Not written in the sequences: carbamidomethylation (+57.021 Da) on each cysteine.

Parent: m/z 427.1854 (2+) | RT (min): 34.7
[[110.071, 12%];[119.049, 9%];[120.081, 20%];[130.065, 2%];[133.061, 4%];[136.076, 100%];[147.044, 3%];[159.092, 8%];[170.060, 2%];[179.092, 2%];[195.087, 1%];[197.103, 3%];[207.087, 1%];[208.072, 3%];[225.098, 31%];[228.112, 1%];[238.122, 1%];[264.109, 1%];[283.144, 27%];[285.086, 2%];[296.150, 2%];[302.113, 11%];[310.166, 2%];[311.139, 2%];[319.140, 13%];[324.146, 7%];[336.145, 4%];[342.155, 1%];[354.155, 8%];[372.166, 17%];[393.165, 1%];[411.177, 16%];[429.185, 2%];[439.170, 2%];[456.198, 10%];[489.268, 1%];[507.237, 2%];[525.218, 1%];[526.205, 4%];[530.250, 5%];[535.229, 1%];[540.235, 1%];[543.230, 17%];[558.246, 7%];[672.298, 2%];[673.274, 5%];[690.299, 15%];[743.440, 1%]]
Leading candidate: YFSHWN
P(correct): 99%
Alternatives: none
Modified residues: none
Precursor error: +0.9 ppm
Intensity explained: 88%
Backbone bonds with an ion: 5 of 5
Protein: Glutaminyl-peptide cyclotransferase (QPCT, Q16769)
Protein positions: 145-150
Species: Homo sapiens
Fragment assignments: 136.076 is imm. Y | 225.098 is internal SH | 283.144 is a2+ | 120.081 is imm. F | 372.166 is internal FSH | 543.230 is y4+ | 411.177 is internal SHW | 690.299 is y5+ | 319.140 is y2+ | 110.071 is imm. H | 302.113 is y2-NH3+ | 456.198 is y3+ | 354.155 is internal FSH-H2O | 159.092 is imm. W | 324.146 is internal HW | 558.246 is internal FSHW | 673.274 is y5-NH3+ | 133.061 is y1+ | 526.205 is y4-NH3+ | 197.103 is internal SH-CO | 296.150 is internal HW-CO | 439.170 is y3-NH3+ | 507.237 is a4+ | 311.139 is b2+ | 207.087 is internal SH-H2O | 525.218 is y4-H2O+ | 535.229 is b4+ | 393.165 is internal SHW-H2O

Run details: The sample under study is from Homo sapiens. How were the ions fragmented? By HCD.